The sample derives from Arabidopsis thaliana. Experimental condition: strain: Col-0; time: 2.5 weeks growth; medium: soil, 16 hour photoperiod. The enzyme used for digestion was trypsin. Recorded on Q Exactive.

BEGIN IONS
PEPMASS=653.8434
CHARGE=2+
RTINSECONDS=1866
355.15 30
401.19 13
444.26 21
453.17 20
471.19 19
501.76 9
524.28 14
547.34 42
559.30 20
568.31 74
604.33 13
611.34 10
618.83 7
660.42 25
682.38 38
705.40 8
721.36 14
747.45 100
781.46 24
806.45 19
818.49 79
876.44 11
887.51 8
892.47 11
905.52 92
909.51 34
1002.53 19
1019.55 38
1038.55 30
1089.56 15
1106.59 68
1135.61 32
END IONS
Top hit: EASNSASLC[Propionamide]ILK
Estimated probability: 70%
Neutral mass: 1305.672 Da
Ion assignments:
747.45	y6+
905.52	y8+
818.49	y7+
1106.59	y10+
547.34	y4+
1019.55	y9+
660.42	y5+
444.26	y8-H2O++
471.19	b5-H2O+
1002.53	y9-NH3+
1089.56	y10-NH3+
501.76	y9-NH3++
887.51	y8-H2O+